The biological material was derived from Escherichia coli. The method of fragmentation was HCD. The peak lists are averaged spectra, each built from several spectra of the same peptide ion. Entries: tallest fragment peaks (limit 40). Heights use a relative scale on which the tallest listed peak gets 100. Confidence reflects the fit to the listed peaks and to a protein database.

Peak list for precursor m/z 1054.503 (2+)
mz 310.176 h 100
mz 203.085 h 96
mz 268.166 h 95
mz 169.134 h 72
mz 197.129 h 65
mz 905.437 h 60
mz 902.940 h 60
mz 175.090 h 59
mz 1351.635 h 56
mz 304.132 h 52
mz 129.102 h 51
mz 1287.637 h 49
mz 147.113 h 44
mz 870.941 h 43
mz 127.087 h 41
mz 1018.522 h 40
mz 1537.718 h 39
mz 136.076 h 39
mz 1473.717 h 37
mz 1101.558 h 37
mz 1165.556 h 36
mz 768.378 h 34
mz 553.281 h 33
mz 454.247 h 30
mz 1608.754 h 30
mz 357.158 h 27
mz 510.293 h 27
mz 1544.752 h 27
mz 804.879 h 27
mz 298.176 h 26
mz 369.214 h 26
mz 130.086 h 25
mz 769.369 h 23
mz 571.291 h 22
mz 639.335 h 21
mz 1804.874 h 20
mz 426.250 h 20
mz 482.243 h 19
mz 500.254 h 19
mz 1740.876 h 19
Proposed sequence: AMTPVAWWM[+15.9949]LHEETVYK
Assignment confidence: 99%
Other contenders: none
PTMs: oxidation on M9 | Molecular formula: C98H142N22O26S2
Peak assignments:
129.102  y1-H2O
130.086  y1-NH3
136.076  imm Y
147.113  y1
169.134  int. PV-CO
175.090  a2
197.129  int. PV
203.085  b2
268.166  int. PVA
298.176  int. TPV
304.132  b3
310.176  y2
369.214  int. TPVA
454.247  int. PVAW
482.243  b5-H2O
500.254  b5
510.293  y4
553.281  b6-H2O
571.291  b6
639.335  y5
768.378  y6
769.369  y11²⁺
804.879  y12²⁺
870.941  y14-CH4SO²⁺
902.940  y14²⁺
905.437  y7
1018.522  y8
1101.558  y9-CH4SO
1165.556  y9
1287.637  y10-CH4SO
1351.635  y10
1473.717  y11-CH4SO
1537.718  y11
1544.752  y12-CH4SO
1608.754  y12
1740.876  y14-CH4SO
1804.874  y14